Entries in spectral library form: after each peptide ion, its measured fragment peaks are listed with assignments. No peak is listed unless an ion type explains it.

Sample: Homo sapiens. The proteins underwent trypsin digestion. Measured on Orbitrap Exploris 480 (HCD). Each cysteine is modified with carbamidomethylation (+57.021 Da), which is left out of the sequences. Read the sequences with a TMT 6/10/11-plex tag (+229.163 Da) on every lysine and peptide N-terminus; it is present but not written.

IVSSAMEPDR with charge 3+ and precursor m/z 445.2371
```
112.087,8.82 [immonium R-NH3]
158.092,16.36 [y(1)-NH3+]
175.119,100.00 [y(1)+]
230.170,38.43 [tag ion]
315.258,6.24 [a(1)+]
343.254,15.08 [b(1)+]
387.198,17.96 [y(3)+]
442.323,6.00 [b(2)+]
516.242,7.81 [y(4)+]
598.376,12.41 [b(4)-H2O+]
616.384,11.49 [b(4)+]
647.280,7.73 [y(5)+]
687.423,7.90 [b(5)+]
```
How sure: near certain, 99%

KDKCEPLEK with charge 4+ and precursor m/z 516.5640
```
230.171,100.00 [tag ion]
351.732,17.00 [b(2)++]
376.276,47.24 [y(1)+]
450.268,45.68 [b(5)+++]
450.601,48.96 [b(5)+++ M+1]
482.616,22.30 [b(6)+++]
505.319,46.20 [y(2)+]
520.311,21.99 [b(7)+++]
715.455,44.02 [y(4)+]
```
How sure: near certain, 98%

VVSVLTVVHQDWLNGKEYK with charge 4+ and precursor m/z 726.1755
```
110.071,100.00 [immonium H]
230.170,33.59 [tag ion]
237.134,9.87 [VH internal]
266.124,13.21 [HQ internal]
329.238,12.70 [b(1)+]
376.277,15.78 [y(1)+]
381.151,8.58 [HQD internal]
428.307,11.90 [b(2)+]
515.339,22.75 [b(3)+]
539.337,18.86 [y(2)+]
541.832,16.58 [y(5)++]
582.372,11.86 [b(9)++]
598.856,27.10 [y(6)++]
626.008,30.91 [y(11)+++]
655.395,27.73 [y(7)++]
668.382,10.42 [y(3)+]
703.916,17.92 [b(11)++]
721.925,9.70 [parent-NH3++++]
748.437,61.33 [y(8)++]
805.950,71.04 [y(9)++]
810.528,52.15 [b(6)-H2O+]
828.539,67.38 [b(6)+]
860.967,17.20 [y(10)-H2O++]
861.465,34.94 [y(10)-NH3++]
869.979,62.11 [y(10)++]
909.600,41.77 [b(7)-H2O+]
927.610,28.76 [b(7)+]
938.510,49.63 [y(11)++]
988.046,12.71 [y(12)++]
1026.675,39.72 [b(8)+]
1196.698,13.27 [y(6)+]
```
How sure: near certain, 99%